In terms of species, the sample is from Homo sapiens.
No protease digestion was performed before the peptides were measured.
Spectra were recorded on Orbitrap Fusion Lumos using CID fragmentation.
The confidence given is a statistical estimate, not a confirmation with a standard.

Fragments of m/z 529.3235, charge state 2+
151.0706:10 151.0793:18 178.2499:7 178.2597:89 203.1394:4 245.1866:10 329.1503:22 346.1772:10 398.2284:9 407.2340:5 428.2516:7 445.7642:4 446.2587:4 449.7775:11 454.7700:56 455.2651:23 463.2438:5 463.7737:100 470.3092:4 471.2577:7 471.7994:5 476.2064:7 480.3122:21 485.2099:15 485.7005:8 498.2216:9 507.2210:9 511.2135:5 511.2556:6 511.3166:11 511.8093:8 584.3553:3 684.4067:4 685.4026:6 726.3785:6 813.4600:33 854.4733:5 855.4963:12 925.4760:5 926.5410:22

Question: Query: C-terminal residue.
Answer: Leucine or isoleucine, symbol L/I.

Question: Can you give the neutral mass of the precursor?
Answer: That works out to 1056.632 Da: (m/z − 1.00728) × 2.

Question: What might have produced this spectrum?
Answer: RLSINTQLL (fairly confident)

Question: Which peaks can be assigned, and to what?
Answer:
- y2, 245.19
- b7-H2O 2+, 398.23
- b7 2+, 407.23
- int. LSIN, 428.25
- b8-H2O 2+, 454.77
- b8-NH3 2+, 455.27
- b8 2+, 463.77
- b4, 470.31
- b5, 584.36
- b6, 685.40
- b7, 813.46
- b8, 926.54

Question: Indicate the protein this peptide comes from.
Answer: Dimethyladenosine transferase (DIMT1, Q9UNQ2), residues 174 to 182.

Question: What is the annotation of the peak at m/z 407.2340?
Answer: The signal at m/z 407.2340 corresponds to b7 2+, namely the first 7 residues (RLSINTQ), charge 2+.